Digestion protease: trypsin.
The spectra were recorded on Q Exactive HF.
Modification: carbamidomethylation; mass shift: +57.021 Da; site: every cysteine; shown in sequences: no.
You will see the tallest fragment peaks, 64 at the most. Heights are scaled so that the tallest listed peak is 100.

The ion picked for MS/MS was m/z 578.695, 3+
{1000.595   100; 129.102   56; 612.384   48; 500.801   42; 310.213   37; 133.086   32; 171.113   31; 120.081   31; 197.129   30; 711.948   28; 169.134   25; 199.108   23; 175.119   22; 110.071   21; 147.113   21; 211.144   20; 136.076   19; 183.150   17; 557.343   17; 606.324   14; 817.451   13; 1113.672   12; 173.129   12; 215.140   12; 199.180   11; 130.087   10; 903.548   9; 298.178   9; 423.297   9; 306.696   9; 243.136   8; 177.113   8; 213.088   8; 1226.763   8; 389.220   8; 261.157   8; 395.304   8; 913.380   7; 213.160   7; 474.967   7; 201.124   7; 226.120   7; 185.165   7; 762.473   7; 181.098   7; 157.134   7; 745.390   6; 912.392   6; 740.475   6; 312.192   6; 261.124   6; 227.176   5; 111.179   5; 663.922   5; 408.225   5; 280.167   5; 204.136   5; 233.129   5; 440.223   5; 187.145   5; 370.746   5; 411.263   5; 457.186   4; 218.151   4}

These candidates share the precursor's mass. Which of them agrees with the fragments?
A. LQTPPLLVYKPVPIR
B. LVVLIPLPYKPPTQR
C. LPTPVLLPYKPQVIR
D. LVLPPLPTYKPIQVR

C, namely LPTPVLLPYKPQVIR. How many b and y ions match? 1 for A, 2 for B, 15 for C and 8 for D.

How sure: 99%
Ions assigned: 136.076: imm. Y | 169.134: internal PV-CO | 171.113: internal PT-CO | 175.119: y1 | 181.098: internal PT-H2O | 183.150: a2 | 185.165: internal VL-CO | 197.129: internal PV | 199.108: internal PT | 199.180: internal LL-CO | 211.144: b2 | 213.160: internal VL | 226.120: internal PQ | 227.176: internal LL | 233.129: internal PY-CO | 261.124: internal PY | 280.167: internal TPV-H2O | 298.178: internal TPV | 306.696: y5 2+ | 310.213: internal PVL | 312.192: b3 | 370.746: y6 2+ | 389.220: internal PYK | 411.263: internal TPVL | 423.297: internal PVLL | 474.967: y12 3+ | 500.801: y8 2+ | 557.343: y9 2+ | 612.384: y5 | 711.948: y12 2+ | 740.475: y6 | 762.473: y13 2+ | 903.548: y7 | 1000.595: y8 | 1113.672: y9 | 1226.763: y10